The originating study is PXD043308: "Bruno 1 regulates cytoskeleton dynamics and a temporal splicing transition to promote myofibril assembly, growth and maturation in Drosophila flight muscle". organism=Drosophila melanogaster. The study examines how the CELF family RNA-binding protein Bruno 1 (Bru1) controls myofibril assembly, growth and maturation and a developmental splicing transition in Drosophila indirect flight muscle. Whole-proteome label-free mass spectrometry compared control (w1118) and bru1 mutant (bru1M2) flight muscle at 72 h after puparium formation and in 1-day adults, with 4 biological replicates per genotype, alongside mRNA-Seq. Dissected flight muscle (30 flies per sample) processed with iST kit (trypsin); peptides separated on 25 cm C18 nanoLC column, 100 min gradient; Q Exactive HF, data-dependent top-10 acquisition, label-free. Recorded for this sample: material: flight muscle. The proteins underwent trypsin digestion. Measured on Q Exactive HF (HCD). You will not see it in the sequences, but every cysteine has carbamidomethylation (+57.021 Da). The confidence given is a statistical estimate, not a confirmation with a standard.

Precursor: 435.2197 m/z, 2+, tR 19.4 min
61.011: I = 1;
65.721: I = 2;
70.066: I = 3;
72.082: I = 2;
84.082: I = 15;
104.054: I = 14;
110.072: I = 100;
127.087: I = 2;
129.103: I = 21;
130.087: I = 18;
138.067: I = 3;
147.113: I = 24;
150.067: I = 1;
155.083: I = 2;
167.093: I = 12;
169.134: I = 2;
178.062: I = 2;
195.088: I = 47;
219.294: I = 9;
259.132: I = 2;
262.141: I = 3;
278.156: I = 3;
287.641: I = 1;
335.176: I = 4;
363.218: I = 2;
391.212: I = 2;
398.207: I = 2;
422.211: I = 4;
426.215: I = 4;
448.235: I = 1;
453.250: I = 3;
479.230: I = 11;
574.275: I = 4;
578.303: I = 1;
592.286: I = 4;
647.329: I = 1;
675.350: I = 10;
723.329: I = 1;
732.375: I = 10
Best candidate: HGPVGSGMK
How sure: near certain, 99%
Runners-up: none close
Modified residues: none
Elemental formula: C36H60N12O11S
Theoretical neutral mass: 868.4225 Da
Matched intensity: 92%
Cleavages seen: 8 of 8
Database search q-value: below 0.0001
Protein match: NADH dehydrogenase [ubiquinone] 1 beta subcomplex subunit 10 (ND-PDSW, Q9VQR2)
Taxon: Drosophila melanogaster
Neutral mass: 868.425 Da
Residues the ladder does not order: none
Matched peaks: 70.066 [immonium P] | 72.082 [immonium V] | 84.082 [immonium K-NH3] | 104.054 [immonium M] | 110.072 [immonium H] | 127.087 [internal GP-CO] | 129.103 [y1-H2O] | 130.087 [y1-NH3] | 147.113 [y1] | 155.083 [internal GP] | 167.093 [a2] | 195.088 [b2] | 259.132 [b6-H2O^2+] | 278.156 [y2] | 287.641 [b7-H2O^2+] | 335.176 [y3] | 363.218 [a4] | 391.212 [b4] | 398.207 [internal PVGSG] | 422.211 [y4] | 426.215 [precursor-H2O^2+] | 448.235 [b5] | 479.230 [y5] | 574.275 [b7-H2O] | 578.303 [y6] | 592.286 [b7] | 675.350 [y7] | 723.329 [b8] | 732.375 [y8]